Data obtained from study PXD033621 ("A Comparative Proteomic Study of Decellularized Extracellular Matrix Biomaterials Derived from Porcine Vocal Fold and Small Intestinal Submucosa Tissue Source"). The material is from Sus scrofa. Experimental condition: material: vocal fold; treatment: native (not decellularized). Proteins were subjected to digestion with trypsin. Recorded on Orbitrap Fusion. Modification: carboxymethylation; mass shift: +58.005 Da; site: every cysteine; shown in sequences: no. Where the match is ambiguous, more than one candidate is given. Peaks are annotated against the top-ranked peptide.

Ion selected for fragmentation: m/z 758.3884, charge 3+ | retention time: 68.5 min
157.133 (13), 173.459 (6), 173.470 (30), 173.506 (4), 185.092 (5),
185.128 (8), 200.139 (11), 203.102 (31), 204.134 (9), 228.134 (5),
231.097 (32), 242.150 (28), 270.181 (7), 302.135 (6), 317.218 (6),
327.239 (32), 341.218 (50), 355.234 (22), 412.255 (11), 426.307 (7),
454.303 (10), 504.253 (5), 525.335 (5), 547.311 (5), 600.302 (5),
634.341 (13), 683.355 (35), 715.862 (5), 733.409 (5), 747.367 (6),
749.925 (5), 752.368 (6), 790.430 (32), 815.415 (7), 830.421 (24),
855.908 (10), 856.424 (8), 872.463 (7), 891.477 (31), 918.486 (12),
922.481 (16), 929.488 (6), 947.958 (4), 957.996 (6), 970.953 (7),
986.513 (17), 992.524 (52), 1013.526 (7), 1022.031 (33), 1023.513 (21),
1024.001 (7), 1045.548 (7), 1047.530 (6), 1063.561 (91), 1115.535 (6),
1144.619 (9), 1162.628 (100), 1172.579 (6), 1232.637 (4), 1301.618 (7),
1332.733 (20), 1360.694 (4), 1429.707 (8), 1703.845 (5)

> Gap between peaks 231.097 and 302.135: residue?
A difference of 71.038 is observed; it matches alanine (A), residue mass 71.037.

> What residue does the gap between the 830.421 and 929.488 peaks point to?
The step is 99.067; valine (V) has residue mass 99.068 and matches it.

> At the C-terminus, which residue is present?
The residue is lysine (K).

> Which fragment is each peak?
341.22 → y3
228.13 → y4++
683.36 → y6
830.42 → y7
929.49 → y8
1172.58 → y10
1301.62 → y11
1429.71 → y12
815.42 → y14++
922.48 → y16++
958.00 → y17++
986.51 → y18++
1022.03 → y19++
231.10 → b2
302.14 → b3
1013.53 → y19-NH3++
203.10 → a2

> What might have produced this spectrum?
TEAGATLTVKEDQVFPMNPPK, probability 0.99
Apparently also in the isolation window: AIGIVATTGVSTEIGK (2+), giving b2 185.13, y2 204.13, b3 242.15, y3 317.22, b4 355.23, b5 454.30, b6 525.34, y5 547.31, y6 634.34, y7 733.41, y8 790.43, y9 891.48, y10 992.52, y11 1063.56, y12 1162.63, y14 1332.73